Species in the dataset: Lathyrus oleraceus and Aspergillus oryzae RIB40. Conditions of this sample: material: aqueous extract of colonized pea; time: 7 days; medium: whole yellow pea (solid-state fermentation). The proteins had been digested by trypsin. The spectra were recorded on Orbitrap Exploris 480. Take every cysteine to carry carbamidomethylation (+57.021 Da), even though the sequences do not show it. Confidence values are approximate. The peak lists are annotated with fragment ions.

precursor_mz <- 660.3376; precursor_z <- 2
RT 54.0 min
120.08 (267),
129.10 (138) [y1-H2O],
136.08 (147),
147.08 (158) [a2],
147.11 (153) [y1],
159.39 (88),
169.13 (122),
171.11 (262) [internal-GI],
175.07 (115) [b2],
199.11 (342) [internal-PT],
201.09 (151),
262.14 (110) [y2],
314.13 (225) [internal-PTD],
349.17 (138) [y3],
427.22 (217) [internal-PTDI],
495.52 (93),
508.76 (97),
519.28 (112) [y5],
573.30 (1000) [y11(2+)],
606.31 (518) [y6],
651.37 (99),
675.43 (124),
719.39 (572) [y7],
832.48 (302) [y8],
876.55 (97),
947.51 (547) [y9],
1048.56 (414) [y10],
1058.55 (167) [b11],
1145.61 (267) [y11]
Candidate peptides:
1. SSPTDIISGISDK 0.99
Modifications: none
Intensity explained: 82%
Protein match: Cell wall mannoprotein 1 (AO090011000119, Q2U193)
Neutral mass: 1318.661 Da
Cleavage: one end was not made by the enzyme